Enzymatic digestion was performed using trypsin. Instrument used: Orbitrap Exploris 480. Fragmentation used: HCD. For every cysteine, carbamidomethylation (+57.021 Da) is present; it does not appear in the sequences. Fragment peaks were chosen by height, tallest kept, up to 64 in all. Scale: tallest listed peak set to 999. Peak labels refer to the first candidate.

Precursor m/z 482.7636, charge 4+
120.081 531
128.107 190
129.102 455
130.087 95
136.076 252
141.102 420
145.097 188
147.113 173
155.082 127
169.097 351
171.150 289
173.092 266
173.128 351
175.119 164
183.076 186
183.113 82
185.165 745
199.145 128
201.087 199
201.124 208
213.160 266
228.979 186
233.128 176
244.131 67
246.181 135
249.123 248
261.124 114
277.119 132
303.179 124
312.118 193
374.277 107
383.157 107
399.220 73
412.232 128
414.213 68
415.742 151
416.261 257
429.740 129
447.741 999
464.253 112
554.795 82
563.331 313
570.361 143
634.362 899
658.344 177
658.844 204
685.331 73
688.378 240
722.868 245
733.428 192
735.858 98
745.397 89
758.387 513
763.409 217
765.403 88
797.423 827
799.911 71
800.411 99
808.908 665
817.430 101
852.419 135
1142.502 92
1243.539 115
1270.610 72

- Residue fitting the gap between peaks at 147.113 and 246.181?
  The observed gap, 99.068, agrees with the residue mass of valine (V), 99.068.

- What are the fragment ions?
  147.113 [y1 +K]; 246.181 [y2 +V]; 374.277 [y3 +K]; 658.344 [y11^2]; 722.868 [y12^2 +E]; 758.387 [y13^2 +A]; 808.908 [y14^2 +T]; 213.160 [b2 +IV]; 129.102 [y1-H2O]; 130.087 [y1-NH3]; 799.911 [y14-H2O^2]; 185.165 [a2]; 658.844 [y11^2+i]; 800.411 [y14-H2O^2+i]

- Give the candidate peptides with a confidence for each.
  IVVTAEIRPSEDEDKVK [99%]